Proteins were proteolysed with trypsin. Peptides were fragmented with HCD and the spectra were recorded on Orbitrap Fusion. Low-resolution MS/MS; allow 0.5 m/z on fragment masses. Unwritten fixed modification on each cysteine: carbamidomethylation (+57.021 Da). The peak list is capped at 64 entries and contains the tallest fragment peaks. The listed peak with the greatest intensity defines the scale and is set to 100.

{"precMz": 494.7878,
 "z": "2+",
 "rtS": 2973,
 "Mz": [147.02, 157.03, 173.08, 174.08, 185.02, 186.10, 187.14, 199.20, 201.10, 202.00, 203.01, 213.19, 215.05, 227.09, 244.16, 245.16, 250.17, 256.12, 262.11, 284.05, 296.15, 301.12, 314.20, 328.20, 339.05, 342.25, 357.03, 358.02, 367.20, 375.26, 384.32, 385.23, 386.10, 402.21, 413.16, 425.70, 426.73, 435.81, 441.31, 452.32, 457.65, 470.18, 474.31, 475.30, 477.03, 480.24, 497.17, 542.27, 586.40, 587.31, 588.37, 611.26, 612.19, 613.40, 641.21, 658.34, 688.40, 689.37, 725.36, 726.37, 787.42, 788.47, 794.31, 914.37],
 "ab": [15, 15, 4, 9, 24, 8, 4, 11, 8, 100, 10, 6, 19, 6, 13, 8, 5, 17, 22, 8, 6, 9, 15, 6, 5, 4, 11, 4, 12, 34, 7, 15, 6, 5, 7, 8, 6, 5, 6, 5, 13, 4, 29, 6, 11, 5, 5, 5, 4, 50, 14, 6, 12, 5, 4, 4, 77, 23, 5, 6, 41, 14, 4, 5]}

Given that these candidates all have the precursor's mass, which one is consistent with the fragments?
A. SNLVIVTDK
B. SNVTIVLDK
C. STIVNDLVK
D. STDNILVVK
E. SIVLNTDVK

Choice B, SNVTIVLDK. Per candidate, the matched b and y ions number 4 for A, 10 for B, 3 for C, 1 for D and 5 for E.

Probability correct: 99%
Marked peaks: 147.02 -> y1, 262.11 -> y2, 375.26 -> y3, 474.31 -> y4, 587.31 -> y5, 688.40 -> y6, 787.42 -> y7, 202.00 -> b2, 301.12 -> b3, 402.21 -> b4, 244.16 -> y2-H2O, 185.02 -> b2-NH3, 284.05 -> b3-NH3, 497.17 -> b5-H2O, 174.08 -> a2, 385.23 -> y7-H2O 2+ or b4-NH3, 475.30 -> y4 13C, 588.37 -> y5 13C, 689.37 -> y6 13C, 788.47 -> y7 13C